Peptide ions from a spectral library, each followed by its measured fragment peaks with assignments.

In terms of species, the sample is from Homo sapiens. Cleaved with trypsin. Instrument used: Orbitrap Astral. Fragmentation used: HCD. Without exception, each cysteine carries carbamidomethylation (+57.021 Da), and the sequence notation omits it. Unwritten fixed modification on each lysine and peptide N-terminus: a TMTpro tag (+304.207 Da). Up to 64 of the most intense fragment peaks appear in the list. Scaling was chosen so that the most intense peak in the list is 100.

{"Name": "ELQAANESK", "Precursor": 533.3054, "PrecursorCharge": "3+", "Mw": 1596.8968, "mz": [136.075,143.081,175.118,185.092,197.127,217.081,226.081,230.170,234.107,244.091,274.173,305.216,322.171,338.202,343.678,352.678,373.720,388.286,404.284,409.220,419.261,420.244,430.248,434.255,451.319,477.264,524.264,527.631,530.784,538.352,546.341,547.339,564.370,584.344,584.850,592.287,628.870,635.278,647.403,649.313,658.384,659.830,666.384,675.398,679.386,682.914,688.353,706.336,718.418,719.397,720.401,722.368,725.922,729.404,732.348,746.433,750.357,764.412,781.430,817.434,817.476,835.453,863.426,946.479], "y": [16,12,11,36,10,9,19,17,12,22,22,21,14,48,17,20,25,18,12,13,22,18,9,100,84,8,10,9,13,91,11,77,32,13,13,15,22,12,11,22,18,9,15,94,17,9,13,11,10,10,18,32,8,9,25,41,63,15,21,9,24,11,8,13], "annotation": ["","internal-AA","","","","internal-ES","internal-NE-H2O","","","internal-NE","","intact tag","","","","","","","","","","","","b1","y1","","","parent-NH3(3+)","","y2","","b2","","","","","","","a3","","","","","b3","","","","","","","","","","b4-NH3","","b4","","y4-NH3","y4","","b5","y5-NH3","",""]}
Confidence: 0.99